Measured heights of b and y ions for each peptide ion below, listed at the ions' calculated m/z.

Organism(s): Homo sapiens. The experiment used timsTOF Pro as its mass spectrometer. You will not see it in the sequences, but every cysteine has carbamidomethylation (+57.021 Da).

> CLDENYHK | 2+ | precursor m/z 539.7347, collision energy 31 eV
805.348 1.000 [y6]
918.432 0.721 [y7]
284.172 0.691 [y2]
447.235 0.632 [y3]
690.321 0.353 [y5]

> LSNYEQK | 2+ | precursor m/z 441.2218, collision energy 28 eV
275.171 1.000 [y2]
478.230 0.566 [b4]
567.277 0.497 [y4]
315.166 0.472 [b3]
768.352 0.447 [y6]
735.331 0.440 [b6]
681.320 0.377 [y5]
404.214 0.277 [y3]
607.272 0.126 [b5]

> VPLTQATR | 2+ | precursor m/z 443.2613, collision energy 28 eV
576.310 1.000 [y5]
689.394 0.795 [y6]
786.447 0.307 [y7]
276.167 0.207 [y2]
475.262 0.158 [y4]
539.319 0.147 [b5]
347.204 0.070 [y3]

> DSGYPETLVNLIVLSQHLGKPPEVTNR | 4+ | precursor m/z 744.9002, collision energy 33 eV
260.088 1.000 [b3]
837.968 0.956 [y15(2+)]
894.510 0.599 [y16(2+)]
731.892 0.560 [y13(2+)]
1008.073 0.516 [y18(2+)]
624.346 0.511 [y11(2+)]
990.525 0.493 [b18(2+)]
1057.608 0.423 [y19(2+)]
688.376 0.370 [y12(2+)]
520.204 0.357 [b5]
812.426 0.295 [y7]
423.151 0.145 [b4]
715.373 0.145 [y6]
555.817 0.044 [y10(2+)]

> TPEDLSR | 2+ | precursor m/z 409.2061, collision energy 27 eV
619.305 1.000 [y5]
490.262 0.625 [y4]
262.151 0.553 [y2]
375.235 0.503 [y3]
716.357 0.391 [y6]
556.261 0.352 [b5]

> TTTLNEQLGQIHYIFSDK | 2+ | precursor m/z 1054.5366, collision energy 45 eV
909.446 1.000 [y7]
349.172 0.887 [y3]
1448.753 0.827 [y12]
531.277 0.793 [b5]
417.234 0.733 [b4]
1199.627 0.700 [b11]
609.324 0.693 [y5]
788.378 0.680 [b7]
772.388 0.667 [y6]
262.140 0.633 [y2]
304.150 0.533 [b3]
1207.611 0.533 [y10]
496.240 0.520 [y4]
1022.531 0.487 [y8]
660.320 0.467 [b6]
1150.589 0.413 [y9]
958.484 0.373 [b9]
1336.686 0.373 [b12]
1320.695 0.273 [y11]
1086.543 0.227 [b10]
1612.833 0.207 [b14]
901.463 0.127 [b8]

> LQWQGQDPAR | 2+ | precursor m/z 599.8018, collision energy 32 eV
343.209 1.000 [y3]
957.454 0.813 [y8]
242.150 0.642 [b2]
643.316 0.585 [y6]
458.236 0.488 [y4]
771.374 0.471 [y7]
1024.485 0.463 [b9]

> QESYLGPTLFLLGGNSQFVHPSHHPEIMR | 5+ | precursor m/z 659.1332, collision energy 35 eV
645.339 1.000 [y5]
621.288 0.795 [b5]
508.204 0.758 [b4]
1103.542 0.727 [y9]
908.439 0.682 [y15(2+)]
620.804 0.663 [y10(2+)]
876.410 0.572 [b8]
678.309 0.538 [b6]
782.398 0.515 [y6]
419.243 0.466 [y3]
503.748 0.417 [y8(2+)]
743.872 0.413 [y12(2+)]
807.902 0.402 [y13(2+)]
965.460 0.390 [y17(2+)]
552.274 0.375 [y9(2+)]
345.140 0.333 [b3]
1022.003 0.326 [y18(2+)]
936.950 0.322 [y16(2+)]
851.418 0.269 [y14(2+)]
989.494 0.261 [b9]
670.338 0.258 [y11(2+)]
1249.646 0.227 [b11]
1136.562 0.212 [b10]
919.457 0.197 [y7]
1006.489 0.189 [y8]
775.362 0.163 [b7]
1240.600 0.159 [y10]

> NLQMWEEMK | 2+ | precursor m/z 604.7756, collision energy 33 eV
722.318 1.000 [y5]
853.358 0.929 [y6]
356.193 0.903 [b3]
981.417 0.770 [y7]
407.196 0.752 [y3]
278.153 0.672 [y2]
536.238 0.487 [y4]

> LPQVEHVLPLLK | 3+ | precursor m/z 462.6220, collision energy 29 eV
402.224 1.000 [b7(2+)]
470.334 0.835 [y4]
682.486 0.728 [y6]
636.887 0.607 [y11(2+)]
948.588 0.534 [y8]
373.281 0.524 [y3]
803.441 0.490 [b7]
588.361 0.456 [y10(2+)]
438.271 0.432 [b4]
567.314 0.359 [b5]
583.418 0.354 [y5]
339.203 0.296 [b3]
916.525 0.233 [b8]
819.545 0.223 [y7]
1047.656 0.184 [y9]

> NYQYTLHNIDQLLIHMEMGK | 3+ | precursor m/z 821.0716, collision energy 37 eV
933.979 1.000 [b15(2+)]
479.746 0.928 [y8(2+)]
771.394 0.771 [y13(2+)]
695.823 0.647 [b11(2+)]
406.172 0.608 [b3]
839.924 0.582 [y14(2+)]
536.288 0.562 [y9(2+)]
752.365 0.529 [b12(2+)]
1028.521 0.510 [y17(2+)]
1092.551 0.510 [y18(2+)]
946.990 0.458 [y16(2+)]
595.258 0.444 [y5]
920.426 0.444 [b7]
569.235 0.399 [b4]
732.317 0.366 [y6]
845.401 0.248 [y7]
1262.580 0.085 [b10]

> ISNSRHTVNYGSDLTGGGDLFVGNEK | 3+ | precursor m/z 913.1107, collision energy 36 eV
1421.691 1.000 [y14]
447.220 0.961 [y4]
921.929 0.941 [y18(2+)]
978.489 0.833 [y9]
546.288 0.814 [y5]
1174.567 0.814 [b23(2+)]
1035.510 0.696 [y10]
597.293 0.539 [y12(2+)]
693.357 0.490 [y6]
1092.532 0.451 [y11]
1193.580 0.451 [y12]

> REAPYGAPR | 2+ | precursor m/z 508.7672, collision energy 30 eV
286.151 1.000 [b2]
563.294 0.604 [y5]
860.426 0.502 [y8]
272.172 0.477 [y2]
745.363 0.406 [b7]
357.188 0.376 [b3]
731.383 0.350 [y7]
842.416 0.350 [b8]
674.326 0.310 [b6]
617.304 0.294 [b5]
660.346 0.193 [y6]

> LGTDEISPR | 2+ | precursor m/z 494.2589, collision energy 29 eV
874.427 1.000 [y8]
716.357 0.380 [y6]
601.330 0.371 [y5]
472.288 0.332 [y4]
387.187 0.291 [b4]
359.204 0.268 [y3]
716.346 0.252 [b7]
817.405 0.227 [y7]
272.160 0.217 [b3]